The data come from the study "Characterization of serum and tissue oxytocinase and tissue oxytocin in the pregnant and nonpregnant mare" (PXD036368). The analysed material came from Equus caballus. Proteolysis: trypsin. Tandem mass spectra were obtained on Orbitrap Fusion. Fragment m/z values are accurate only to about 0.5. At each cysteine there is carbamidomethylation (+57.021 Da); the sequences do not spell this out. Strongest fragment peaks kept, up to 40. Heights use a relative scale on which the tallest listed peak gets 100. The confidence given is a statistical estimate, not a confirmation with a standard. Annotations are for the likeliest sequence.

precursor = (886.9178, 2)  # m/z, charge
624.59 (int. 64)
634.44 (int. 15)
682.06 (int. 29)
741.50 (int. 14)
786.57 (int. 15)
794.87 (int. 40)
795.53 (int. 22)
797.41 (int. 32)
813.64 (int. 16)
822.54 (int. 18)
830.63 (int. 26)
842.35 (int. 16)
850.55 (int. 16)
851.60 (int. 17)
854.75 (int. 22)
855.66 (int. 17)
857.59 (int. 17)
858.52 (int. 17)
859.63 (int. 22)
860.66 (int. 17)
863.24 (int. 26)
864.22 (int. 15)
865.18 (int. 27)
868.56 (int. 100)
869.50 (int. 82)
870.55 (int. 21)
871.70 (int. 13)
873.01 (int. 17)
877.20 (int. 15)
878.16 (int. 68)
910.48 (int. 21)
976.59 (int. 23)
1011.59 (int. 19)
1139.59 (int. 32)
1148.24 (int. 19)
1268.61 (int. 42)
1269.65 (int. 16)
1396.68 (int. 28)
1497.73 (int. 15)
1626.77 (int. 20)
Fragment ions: [(634.44, "y5"), (976.59, "y8"), (624.59, "y10 2+"), (682.06, "y11 2+"), (794.87, "y13 2+"), (830.63, "y14 2+"), (797.41, "b7"), (910.48, "b8"), (1011.59, "b9"), (1139.59, "b10"), (1268.61, "b11"), (1396.68, "b12"), (1497.73, "b13"), (1626.77, "b14"), (878.16, "precursor-H2O 2+"), (1269.65, "b11 isotope")]
Candidates, best first:
#1 [+42.0106]-AAPEDRDLTQEQTEK (prob. 99%)
Formula: C72H117N21O31
Monoisotopic mass: 1771.8224 Da
Matched intensity: 46%
Backbone bonds with an ion: 12 of 14
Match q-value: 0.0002
Precursor neutral mass: 1771.821 Da